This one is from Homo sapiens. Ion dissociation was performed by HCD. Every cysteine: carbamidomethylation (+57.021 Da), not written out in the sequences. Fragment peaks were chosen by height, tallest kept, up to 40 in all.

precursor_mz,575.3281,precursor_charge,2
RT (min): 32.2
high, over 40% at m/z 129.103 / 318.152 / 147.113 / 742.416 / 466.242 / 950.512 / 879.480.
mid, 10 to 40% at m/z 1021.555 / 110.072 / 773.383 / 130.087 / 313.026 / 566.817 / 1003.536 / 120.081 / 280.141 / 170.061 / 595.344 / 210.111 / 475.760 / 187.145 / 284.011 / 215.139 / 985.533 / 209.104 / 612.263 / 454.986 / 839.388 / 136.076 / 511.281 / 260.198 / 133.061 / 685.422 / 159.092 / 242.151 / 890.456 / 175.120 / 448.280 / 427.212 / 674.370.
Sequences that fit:
  KAAHFFSTLK | near certain
Modified residues: none; Molecular formula: C55H84N14O13; Share of listed intensity explained: 64%; Neutral mass: 1148.642 Da; Residues the ladder does not order: S7-T8
Identified fragments:
immonium H 110.072
immonium F 120.081
y(1)-H2O 129.103
y(1)-NH3 130.087
y(1) 147.113
int(TL-CO) 187.145
int(AH) 209.104
int(TL) 215.139
y(2) 260.198
int(AAH) 280.141
int(AAHF) 427.212
y(4) 448.280
y(8)++ 475.760
y(9)++ 511.281
parent-NH3++ 566.817
y(5) 595.344
y(6) 742.416
y(7) 879.480
b(8) 890.456
y(8) 950.512
b(9)-H2O 985.533
b(9) 1003.536
y(9) 1021.555